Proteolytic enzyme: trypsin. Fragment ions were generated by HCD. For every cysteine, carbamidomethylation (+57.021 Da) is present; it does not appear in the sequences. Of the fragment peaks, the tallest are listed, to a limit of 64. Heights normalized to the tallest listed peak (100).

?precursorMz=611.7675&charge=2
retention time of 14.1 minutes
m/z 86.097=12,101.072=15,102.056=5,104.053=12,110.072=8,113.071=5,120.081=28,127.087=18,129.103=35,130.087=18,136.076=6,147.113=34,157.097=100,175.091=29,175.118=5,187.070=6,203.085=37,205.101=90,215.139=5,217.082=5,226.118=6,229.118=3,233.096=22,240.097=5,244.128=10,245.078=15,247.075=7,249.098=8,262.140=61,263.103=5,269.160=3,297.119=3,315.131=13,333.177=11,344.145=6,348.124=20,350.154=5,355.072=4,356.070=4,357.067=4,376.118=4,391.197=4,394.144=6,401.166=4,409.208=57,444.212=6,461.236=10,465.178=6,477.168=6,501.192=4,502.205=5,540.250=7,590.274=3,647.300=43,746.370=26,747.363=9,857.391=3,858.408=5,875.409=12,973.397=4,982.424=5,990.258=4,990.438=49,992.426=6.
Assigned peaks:
147.11,y1 +K
262.14,y2 +D
333.18,y3 +A
461.24,y4 +Q
590.27,y5 +E
647.30,y6 +G
746.37,y7 +V
875.41,y8 +E
990.44,y9 +D
233.10,b2 +TM
348.12,b3 +D
477.17,b4 +E
129.10,y1-H2O
130.09,y1-NH3
244.13,y2-H2O
444.21,y4-NH3
205.10,a2
157.10,internal VG
187.07,internal GE
217.08,internal DE-CO
229.12,internal EV
245.08,internal DE
247.08,internal MD
297.12,internal GEQ-H2O
315.13,internal GEQ
344.15,internal DEV
376.12,internal MDE
401.17,internal DEVG
101.07,imm Q
102.06,imm E
104.05,imm M
Sequence: TMDEVGEQADK (99%)
Matched intensity: 67%; Backbone bonds with an ion: 9 of 10; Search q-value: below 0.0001; Order not shown by the fragments: T1-M2